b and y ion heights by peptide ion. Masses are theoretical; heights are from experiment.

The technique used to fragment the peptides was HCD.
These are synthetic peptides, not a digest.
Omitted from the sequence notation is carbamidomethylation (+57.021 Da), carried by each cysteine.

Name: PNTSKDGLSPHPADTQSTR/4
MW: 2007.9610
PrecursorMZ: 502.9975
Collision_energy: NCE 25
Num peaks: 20
175.119 7 y1
212.103 17 b2
313.151 8 b3
322.156 14 b6^2
363.199 19 y3
378.856 8 b11^3
434.886 13 b13^3
437.221 10 y12^3
438.215 100 y8^2
473.228 13 b14^3
491.257 12 y4
499.251 59 b10^2
567.781 53 b11^2
592.305 8 y5
598.786 12 y11^2
599.962 33 y17^3
637.977 50 y18^3
683.839 15 y13^2
707.332 17 y6
741.353 15 y14^2

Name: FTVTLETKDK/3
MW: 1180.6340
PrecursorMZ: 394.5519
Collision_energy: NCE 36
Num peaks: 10
147.113 32 y1
246.145 3 y4^2
249.123 28 b2
262.140 89 y2
367.208 5 y6^2
390.235 58 y3
491.282 100 y4
620.325 87 y5
733.409 58 y6
834.457 82 y7

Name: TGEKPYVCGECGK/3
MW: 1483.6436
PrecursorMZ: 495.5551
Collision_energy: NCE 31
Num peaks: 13
147.113 46 y1
159.076 38 b2
204.134 23 y2
338.669 13 b6^2
355.633 24 y6^2
364.165 48 y3
535.226 15 y9^2
550.229 87 y5
676.330 68 b6
692.305 27 y12^2
710.260 100 y6
775.398 39 b7
1069.444 40 y9

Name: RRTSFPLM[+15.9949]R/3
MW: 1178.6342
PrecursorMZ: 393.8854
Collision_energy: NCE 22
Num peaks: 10
175.119 49 y1
251.148 11 b4^2
266.649 59 y4^2
324.682 42 b5^2
340.183 9 y5^2
429.751 52 b7^2
435.238 11 y3
503.269 95 b8^2
512.274 39 y8^2
532.291 100 y4

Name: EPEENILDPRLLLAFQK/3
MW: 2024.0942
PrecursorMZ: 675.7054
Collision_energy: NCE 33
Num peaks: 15
147.113 8 y1
227.103 2 b2
275.171 3 y2
356.145 1 b3
422.240 3 y3
493.277 3 y4
543.345 100 y9^2
600.859 2 y10^2
606.361 2 y5
657.401 8 y11^2
713.943 6 y12^2
770.964 9 y13^2
835.485 5 y14^2
900.007 3 y15^2
1085.683 4 y9

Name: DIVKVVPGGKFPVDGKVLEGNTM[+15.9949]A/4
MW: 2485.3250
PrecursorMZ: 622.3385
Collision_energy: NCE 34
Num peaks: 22
229.118 73 b2
237.090 51 y2
328.187 30 b3
338.138 15 y3
456.282 21 b4
546.319 4 b16^3
555.350 85 b5
570.842 67 b11^2
579.342 13 b17^3
619.369 11 b12^2
654.419 100 b6
668.903 12 b13^2
679.058 10 b20^3
717.072 13 b21^3
726.417 30 b14^2
753.412 12 y22^3
754.927 12 b15^2
818.975 9 b16^2
865.514 18 b9
868.509 6 b17^2
993.609 13 b10
1140.678 7 b11

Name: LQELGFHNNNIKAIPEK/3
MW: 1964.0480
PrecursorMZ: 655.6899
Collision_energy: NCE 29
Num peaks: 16
147.113 24 y1
242.150 59 b2
371.193 27 b3
373.208 100 y3
484.277 4 b4
486.292 7 y4
557.329 10 y5
639.352 22 y11^2
685.424 12 y6
688.366 8 b6
712.886 7 y12^2
741.397 40 y13^2
796.931 7 b14^2
797.939 33 y14^2
862.460 79 y15^2
1140.637 8 y10

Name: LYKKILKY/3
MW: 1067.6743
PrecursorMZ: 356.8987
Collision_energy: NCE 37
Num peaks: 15
182.081 69 y1
267.176 9 b4^2
277.155 4 b2
310.176 100 y2
332.723 1 y5^2
380.260 7 b6^2
396.771 13 y6^2
405.250 13 b3
423.260 33 y3
478.302 7 y7^2
533.345 35 b4
536.344 12 y4
646.429 21 b5
664.439 32 y5
792.534 20 y6

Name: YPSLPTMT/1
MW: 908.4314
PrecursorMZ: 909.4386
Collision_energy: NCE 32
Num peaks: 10
120.066 3 y1
251.106 32 y2
261.123 32 b2
348.155 60 b3
352.154 9 y3
449.206 100 y4
461.239 21 b4
562.291 12 y5
746.375 8 y7
790.380 4 b7

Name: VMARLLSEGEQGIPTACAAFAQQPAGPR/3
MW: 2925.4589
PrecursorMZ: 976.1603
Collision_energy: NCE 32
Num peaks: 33
175.119 10 y1
231.116 3 b2
272.172 12 y2
329.193 13 y3
400.230 3 y4
458.254 9 b4
497.283 75 y5
543.784 7 b10^2
571.338 5 b5
607.814 5 b11^2
625.342 27 y6
636.324 37 b12^2
637.309 5 y12^2
684.423 25 b6
753.400 42 y7
771.455 7 b7
771.878 35 y15^2
824.437 59 y8
900.497 16 b8
957.519 8 b9
971.506 61 y9
1042.543 47 y10
1086.561 24 b10
1087.540 13 b21^2
1113.580 30 y11
1214.620 14 b11
1215.599 9 b23^2
1271.641 61 b12
1273.611 38 y12
1344.648 15 y13
1384.725 89 b13
1445.695 10 y14
1542.748 100 y15

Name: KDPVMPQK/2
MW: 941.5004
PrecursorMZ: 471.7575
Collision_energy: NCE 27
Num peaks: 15
147.113 10 y1
244.129 28 b2
275.171 1 y2
341.182 2 b3
350.197 22 y6^2
372.224 39 y3
407.710 1 y7^2
440.250 4 b4
503.265 13 y4
571.291 14 b5
602.333 4 y5
668.344 2 b6
699.386 100 y6
796.402 8 b7
814.413 34 y7

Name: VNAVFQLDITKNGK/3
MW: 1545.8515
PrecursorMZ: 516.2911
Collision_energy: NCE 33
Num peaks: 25
147.113 24 y1
204.134 13 y2
214.119 75 b2
285.156 80 b3
318.177 33 y3
384.224 6 b4
388.219 4 y7^2
444.761 11 y8^2
446.272 19 y4
508.790 19 y9^2
531.293 4 b5
547.320 49 y5
582.325 100 y10^2
631.859 31 y11^2
659.351 6 b6
660.404 32 y6
667.377 39 y12^2
672.370 3 b12^2
724.399 23 y13^2
775.431 77 y7
888.515 94 y8
1000.546 8 b9
1016.573 25 y9
1163.642 40 y10
1262.710 4 y11

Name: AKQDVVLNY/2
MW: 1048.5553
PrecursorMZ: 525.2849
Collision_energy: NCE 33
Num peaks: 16
182.081 76 y1
200.139 21 b2
271.650 3 b5^2
296.124 67 y2
321.184 3 b6^2
328.198 17 b3
377.727 2 b7^2
409.208 10 y3
434.748 1 b8^2
443.225 28 b4
508.277 3 y4
542.293 67 b5
641.362 100 b6
754.446 38 b7
868.489 13 b8
978.525 1 y8

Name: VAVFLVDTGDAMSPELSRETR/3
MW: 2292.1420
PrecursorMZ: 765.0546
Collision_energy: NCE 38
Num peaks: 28
171.113 90 b2
175.119 26 y1
270.181 49 b3
276.167 55 y2
381.217 7 y6^2
405.209 7 y3
417.250 8 b4
494.265 13 y8^2
530.334 5 b5
537.781 10 y9^2
561.310 1 y4
603.301 6 y10^2
638.819 100 y11^2
648.342 2 y5
696.333 8 y12^2
724.844 16 y13^2
761.426 5 y6
775.367 79 y14^2
832.881 43 y15^2
882.415 45 y16^2
938.957 25 y17^2
987.522 5 y8
1012.491 20 y18^2
1062.026 4 y19^2
1074.554 4 y9
1097.544 2 y20^2
1205.594 2 y10
1276.631 2 y11